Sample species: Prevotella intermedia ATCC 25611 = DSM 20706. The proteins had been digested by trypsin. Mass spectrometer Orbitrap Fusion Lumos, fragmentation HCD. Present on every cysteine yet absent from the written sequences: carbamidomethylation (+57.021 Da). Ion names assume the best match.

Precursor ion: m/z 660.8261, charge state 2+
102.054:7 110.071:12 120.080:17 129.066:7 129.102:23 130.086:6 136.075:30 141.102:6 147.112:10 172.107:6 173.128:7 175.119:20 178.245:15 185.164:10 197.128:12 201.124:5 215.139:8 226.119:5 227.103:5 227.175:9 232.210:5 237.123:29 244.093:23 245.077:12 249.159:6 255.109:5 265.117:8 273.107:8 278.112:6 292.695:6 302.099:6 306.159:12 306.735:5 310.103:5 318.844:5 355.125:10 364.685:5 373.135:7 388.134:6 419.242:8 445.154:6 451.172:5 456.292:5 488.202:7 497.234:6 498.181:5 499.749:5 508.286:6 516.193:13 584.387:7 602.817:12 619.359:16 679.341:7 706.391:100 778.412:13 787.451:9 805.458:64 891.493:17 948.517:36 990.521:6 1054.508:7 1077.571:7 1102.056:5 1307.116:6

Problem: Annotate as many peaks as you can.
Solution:
* 175.119 = y1
* 306.159 = y2
* 419.242 = y3
* 619.359 = y5
* 706.391 = y6
* 805.458 = y7
* 948.517 = y8
* 129.066 = b2
* 244.093 = b3
* 373.135 = b4
* 516.193 = b5
* 787.451 = y7-H2O
* 355.125 = b4-H2O
* 498.181 = b5-H2O
* 173.128 = internal SI-CO
* 201.124 = internal SI
* 227.175 = internal IL
* 245.077 = internal DE
* 273.107 = internal EE(+14.02)
* 302.099 = internal GDE
* 388.134 = internal DEE(+14.02)
* 445.154 = internal GDEE(+14.02)
* 102.054 = imm E

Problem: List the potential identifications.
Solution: AGDEE(+14.02)VSSILMR
ID confidence: 90%
Competing matches: none